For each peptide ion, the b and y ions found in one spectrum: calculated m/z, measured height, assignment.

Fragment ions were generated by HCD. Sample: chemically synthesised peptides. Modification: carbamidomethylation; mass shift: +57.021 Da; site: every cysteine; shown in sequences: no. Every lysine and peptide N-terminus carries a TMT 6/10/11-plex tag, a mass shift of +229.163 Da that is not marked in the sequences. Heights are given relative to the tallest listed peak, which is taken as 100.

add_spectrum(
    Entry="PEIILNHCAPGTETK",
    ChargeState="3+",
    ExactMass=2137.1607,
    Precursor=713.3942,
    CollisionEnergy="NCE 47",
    peaks=[(327.223, 1, "b1"), (376.276, 30, "y1"), (456.266, 100, "b2"), (477.323, 27, "y2"), (523.813, 6, "b7^2"), (569.350, 96, "b3"), (606.366, 7, "y3"), (682.434, 70, "b4"), (707.414, 5, "y4"), (764.435, 10, "y5"), (795.518, 30, "b5"), (861.488, 13, "y6"), (909.561, 22, "b6"), (932.525, 2, "y7")]
)

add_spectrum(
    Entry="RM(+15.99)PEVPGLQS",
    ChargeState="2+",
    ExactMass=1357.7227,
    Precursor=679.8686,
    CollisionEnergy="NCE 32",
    peaks=[(106.050, 2, "y1"), (234.108, 27, "y2"), (347.193, 4, "y3"), (386.271, 11, "b1"), (429.739, 14, "b5^2"), (478.265, 6, "b6^2"), (501.267, 100, "y5"), (506.776, 19, "b7^2"), (533.307, 5, "b2"), (563.318, 35, "b8^2"), (600.335, 11, "y6"), (627.347, 66, "b9^2"), (630.359, 3, "b3"), (759.402, 28, "b4"), (826.430, 6, "y8"), (858.471, 50, "b5"), (1012.545, 14, "b7"), (1125.629, 28, "b8")]
)

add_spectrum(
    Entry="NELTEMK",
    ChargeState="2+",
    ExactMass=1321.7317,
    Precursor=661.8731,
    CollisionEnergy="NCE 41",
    peaks=[(344.213, 58, "b1"), (376.276, 71, "y1"), (473.256, 100, "b2"), (507.316, 45, "y2"), (586.340, 46, "b3"), (636.359, 27, "y3"), (687.387, 42, "b4"), (737.406, 38, "y4"), (816.430, 50, "b5"), (850.491, 21, "y5"), (947.471, 16, "b6"), (979.533, 11, "y6")]
)